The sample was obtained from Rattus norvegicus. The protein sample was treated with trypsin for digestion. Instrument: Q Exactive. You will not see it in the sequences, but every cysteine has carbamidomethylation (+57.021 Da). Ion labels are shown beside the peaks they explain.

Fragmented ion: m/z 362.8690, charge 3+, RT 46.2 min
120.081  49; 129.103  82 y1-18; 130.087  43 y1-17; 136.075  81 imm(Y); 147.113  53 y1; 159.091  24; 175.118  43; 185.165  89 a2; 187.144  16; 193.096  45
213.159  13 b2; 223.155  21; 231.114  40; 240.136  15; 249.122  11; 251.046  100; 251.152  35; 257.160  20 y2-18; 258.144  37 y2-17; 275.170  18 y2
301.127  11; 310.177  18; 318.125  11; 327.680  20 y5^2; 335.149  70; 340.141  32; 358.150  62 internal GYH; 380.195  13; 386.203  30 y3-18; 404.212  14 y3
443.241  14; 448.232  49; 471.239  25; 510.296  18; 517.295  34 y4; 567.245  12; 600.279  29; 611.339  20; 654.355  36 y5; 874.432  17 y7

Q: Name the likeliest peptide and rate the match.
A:
* VIGYHLEQK | very strong, 99%

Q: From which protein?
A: Titin (Ttn, A0A8I5ZUN3), residues 24861 to 24869.

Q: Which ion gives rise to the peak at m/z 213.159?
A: The peak at m/z 213.159 is assigned to b2, which represents the first 2 residues (VI), charge 1+.